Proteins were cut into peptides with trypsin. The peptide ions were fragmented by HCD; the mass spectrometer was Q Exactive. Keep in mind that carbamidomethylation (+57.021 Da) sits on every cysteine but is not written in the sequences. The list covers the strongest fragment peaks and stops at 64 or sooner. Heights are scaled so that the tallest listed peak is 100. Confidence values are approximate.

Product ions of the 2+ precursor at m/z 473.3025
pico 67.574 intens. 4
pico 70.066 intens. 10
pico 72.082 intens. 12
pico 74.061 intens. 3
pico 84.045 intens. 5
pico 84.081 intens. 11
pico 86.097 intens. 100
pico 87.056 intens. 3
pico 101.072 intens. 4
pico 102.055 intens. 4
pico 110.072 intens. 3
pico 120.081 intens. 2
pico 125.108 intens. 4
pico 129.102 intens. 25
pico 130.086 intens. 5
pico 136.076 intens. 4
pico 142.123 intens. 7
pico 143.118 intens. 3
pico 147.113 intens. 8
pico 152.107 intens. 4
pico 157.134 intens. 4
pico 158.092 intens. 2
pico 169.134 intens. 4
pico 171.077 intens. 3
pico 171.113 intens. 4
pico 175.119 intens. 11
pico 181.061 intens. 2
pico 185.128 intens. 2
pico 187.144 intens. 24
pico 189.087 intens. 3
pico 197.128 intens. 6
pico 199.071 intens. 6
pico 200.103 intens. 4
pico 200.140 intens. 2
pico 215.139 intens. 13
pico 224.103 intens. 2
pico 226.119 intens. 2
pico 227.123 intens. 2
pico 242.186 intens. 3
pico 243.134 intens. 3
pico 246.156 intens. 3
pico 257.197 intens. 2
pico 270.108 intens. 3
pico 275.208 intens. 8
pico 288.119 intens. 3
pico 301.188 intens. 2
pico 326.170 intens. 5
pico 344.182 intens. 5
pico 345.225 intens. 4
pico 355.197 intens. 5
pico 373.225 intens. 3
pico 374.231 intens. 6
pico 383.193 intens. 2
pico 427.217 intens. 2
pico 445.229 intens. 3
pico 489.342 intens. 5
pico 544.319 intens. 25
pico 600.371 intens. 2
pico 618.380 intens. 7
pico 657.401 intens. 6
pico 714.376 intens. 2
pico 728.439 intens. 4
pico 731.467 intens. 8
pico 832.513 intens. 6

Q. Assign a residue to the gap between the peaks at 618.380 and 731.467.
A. That is a gap of 113.087, so it matches leucine or isoleucine (L/I) (residue mass 113.084).

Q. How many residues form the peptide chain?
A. Residue count: 8.

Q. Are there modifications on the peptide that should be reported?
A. No reportable modification.

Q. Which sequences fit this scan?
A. LTIETIKK
Est. probability: 99%
Runners-up: none

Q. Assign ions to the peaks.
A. 74.061 -> immonium T, 84.045 -> immonium E-H2O, 84.081 -> immonium K-NH3, 86.097 -> immonium L/I, 102.055 -> immonium E, 129.102 -> y1-H2O, 130.086 -> y1-NH3, 147.113 -> y1, 187.144 -> a2, 197.128 -> b2-H2O, 215.139 -> b2, 242.186 -> IK internal, 243.134 -> IE internal, 257.197 -> y2-H2O, 275.208 -> y2, 326.170 -> TIE-H2O internal, 344.182 -> TIE internal, 445.229 -> TIET internal, 489.342 -> y4, 600.371 -> y5-H2O, 618.380 -> y5, 731.467 -> y6, 832.513 -> y7

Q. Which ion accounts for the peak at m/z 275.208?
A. m/z 275.208 is labelled y2, which refers to the last 2 residues (KK), charge 1+.

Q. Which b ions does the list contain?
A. b2.

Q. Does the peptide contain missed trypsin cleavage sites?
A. The chain stayed uncut after K7, which makes 1.

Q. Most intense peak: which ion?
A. Identity of m/z 86.097: immonium L/I - the immonium ion of leucine or isoleucine.